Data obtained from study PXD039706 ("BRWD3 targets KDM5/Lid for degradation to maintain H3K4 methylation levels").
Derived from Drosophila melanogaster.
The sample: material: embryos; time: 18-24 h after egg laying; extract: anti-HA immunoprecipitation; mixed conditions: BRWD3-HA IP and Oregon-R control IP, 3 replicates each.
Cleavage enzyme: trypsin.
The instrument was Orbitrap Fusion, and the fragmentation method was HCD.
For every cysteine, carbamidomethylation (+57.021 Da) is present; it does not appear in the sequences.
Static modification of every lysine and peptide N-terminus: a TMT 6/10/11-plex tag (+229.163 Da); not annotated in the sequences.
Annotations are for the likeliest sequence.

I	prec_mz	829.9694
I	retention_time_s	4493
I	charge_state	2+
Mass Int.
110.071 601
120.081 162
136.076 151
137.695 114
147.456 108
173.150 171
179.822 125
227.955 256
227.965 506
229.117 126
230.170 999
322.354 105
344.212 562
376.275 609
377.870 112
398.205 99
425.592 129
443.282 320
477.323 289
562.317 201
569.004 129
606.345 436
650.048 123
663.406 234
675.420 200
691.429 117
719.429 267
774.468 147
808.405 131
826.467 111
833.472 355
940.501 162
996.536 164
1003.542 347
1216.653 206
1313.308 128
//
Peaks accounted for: [(376.275, "y1"), (477.323, "y2"), (663.406, "y3"), (826.467, "y4"), (940.501, "y5"), (1216.653, "y7"), (344.212, "b1"), (443.282, "b2"), (606.345, "b3"), (719.429, "b4"), (833.472, "b5"), (996.536, "b6"), (691.429, "a4"), (136.076, "immonium Y"), (230.170, "tag ion")]
Hits:
  NVYINYWTK (prob. 0.99)
Calculated monoisotopic mass: 1657.9234 Da; Mass error: +0.5 ppm; Share of listed intensity explained: 55%; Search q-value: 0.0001; Stretches of unproven order: none